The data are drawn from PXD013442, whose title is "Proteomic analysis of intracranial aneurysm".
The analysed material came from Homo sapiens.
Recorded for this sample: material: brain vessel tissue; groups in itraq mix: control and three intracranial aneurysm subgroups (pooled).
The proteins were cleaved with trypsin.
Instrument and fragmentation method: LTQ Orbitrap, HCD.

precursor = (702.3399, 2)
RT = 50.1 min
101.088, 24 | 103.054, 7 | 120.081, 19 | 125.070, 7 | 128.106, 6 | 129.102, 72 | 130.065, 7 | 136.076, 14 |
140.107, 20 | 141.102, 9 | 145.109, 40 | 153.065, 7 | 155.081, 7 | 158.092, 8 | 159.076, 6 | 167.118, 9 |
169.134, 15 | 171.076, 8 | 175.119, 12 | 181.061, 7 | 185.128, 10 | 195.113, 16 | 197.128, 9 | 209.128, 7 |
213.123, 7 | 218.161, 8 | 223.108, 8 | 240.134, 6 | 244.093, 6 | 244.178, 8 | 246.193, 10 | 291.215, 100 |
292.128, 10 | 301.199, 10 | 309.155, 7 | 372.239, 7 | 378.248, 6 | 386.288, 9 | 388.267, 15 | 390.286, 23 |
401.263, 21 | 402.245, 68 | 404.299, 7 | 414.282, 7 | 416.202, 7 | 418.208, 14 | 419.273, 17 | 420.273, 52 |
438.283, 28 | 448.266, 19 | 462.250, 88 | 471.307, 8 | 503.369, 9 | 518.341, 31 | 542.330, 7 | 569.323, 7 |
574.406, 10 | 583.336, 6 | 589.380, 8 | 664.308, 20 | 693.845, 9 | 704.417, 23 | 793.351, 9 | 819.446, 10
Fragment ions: y_1 175.119 | y_4 462.250 | y_6 664.308 | y_7 793.351 | b_1 244.178 | b_2 301.199 | b_3 448.266 | y_1-17 158.092 | a_3 420.273 | immonium F 120.081 | immonium Y 136.076 | tag ion 145.109
Shortlist:
#1 [+144.1021]-VGFYESDVMGR, confident
Modified residues: an iTRAQ 4-plex tag on the N-terminus | Precursor mass error: -1.5 ppm | Share of listed intensity explained: 28% | Bonds covered: 7 of 10 | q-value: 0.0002 | Observed mass: 1402.665 Da